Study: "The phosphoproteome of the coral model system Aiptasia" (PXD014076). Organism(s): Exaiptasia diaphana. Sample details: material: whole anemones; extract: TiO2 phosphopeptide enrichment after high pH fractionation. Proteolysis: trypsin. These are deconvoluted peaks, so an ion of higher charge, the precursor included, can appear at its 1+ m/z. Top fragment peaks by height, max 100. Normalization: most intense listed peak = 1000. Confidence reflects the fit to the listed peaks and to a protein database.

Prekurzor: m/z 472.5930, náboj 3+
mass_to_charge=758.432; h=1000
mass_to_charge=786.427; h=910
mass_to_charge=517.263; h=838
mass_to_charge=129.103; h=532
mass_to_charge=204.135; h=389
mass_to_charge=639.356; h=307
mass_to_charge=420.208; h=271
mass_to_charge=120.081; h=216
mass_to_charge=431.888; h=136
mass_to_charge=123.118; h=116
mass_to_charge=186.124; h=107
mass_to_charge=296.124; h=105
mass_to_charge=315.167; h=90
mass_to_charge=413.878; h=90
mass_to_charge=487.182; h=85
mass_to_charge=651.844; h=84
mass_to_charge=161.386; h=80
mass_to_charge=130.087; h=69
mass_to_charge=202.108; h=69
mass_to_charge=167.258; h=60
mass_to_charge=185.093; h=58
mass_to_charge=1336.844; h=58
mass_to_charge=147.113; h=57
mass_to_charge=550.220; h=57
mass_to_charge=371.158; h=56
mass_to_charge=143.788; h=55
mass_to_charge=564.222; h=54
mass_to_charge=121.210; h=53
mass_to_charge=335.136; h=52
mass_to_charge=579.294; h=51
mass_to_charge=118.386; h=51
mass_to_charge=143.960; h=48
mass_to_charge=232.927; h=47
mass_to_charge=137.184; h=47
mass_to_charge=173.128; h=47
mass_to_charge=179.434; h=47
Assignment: LSNRPAFLPSEGK 0.99
PTMs: none
Formula: C63H102N18O19
Theoretical neutral mass: 1414.7569 Da
Explained intensity: 79%
Bond coverage: 8 of 12
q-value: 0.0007
Protein: Uncharacterized protein (A0A913WUE9)
Position in protein: 343-355
Observed mass: 1414.757 Da
Residues the ladder does not order: S2-N3, R4-A6, S10-E11
Marked peaks:
147.11 → y1
204.14 → y2
420.21 → y4
517.26 → y5
651.84 → y12^2+
315.17 → b3
639.36 → b6
786.43 → b7
129.10 → y1-H2O
130.09 → y1-NH3
186.12 → y2-H2O
173.13 → a2
758.43 → a7
185.09 → internal PS
371.16 → internal PSEG
120.08 → Imm-F